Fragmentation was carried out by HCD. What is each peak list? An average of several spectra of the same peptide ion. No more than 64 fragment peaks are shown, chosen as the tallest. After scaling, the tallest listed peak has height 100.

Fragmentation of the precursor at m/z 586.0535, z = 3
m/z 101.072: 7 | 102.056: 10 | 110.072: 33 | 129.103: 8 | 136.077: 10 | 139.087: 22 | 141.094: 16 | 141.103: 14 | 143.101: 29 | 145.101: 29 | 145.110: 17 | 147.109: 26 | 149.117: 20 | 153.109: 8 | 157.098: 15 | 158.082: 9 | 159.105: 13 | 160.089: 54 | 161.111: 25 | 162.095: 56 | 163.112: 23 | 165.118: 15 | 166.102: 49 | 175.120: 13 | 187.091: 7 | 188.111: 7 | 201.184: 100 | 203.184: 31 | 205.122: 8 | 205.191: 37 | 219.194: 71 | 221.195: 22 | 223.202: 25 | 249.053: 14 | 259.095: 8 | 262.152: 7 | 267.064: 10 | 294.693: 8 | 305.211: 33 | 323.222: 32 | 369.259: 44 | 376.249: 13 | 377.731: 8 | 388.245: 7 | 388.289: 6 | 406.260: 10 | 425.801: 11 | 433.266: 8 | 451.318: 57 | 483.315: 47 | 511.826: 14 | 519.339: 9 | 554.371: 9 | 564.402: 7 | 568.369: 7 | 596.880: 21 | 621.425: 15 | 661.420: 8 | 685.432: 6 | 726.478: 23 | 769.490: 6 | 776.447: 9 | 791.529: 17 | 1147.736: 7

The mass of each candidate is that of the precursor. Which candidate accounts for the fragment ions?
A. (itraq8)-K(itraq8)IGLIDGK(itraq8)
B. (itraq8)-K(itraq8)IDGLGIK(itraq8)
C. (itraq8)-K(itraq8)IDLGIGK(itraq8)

Option: B; peptide: (itraq8)-K(itraq8)IDGLGIK(itraq8).

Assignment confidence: near certain
Assigned peaks:
451.318,y(1)
564.402,y(2)
621.425,y(3)
791.529,y(5)
369.259,b(1)^2+
425.801,b(2)^2+
483.315,b(3)^2+
511.826,b(4)^2+
568.369,b(5)^2+
596.880,b(6)^2+
305.211,cleaved tag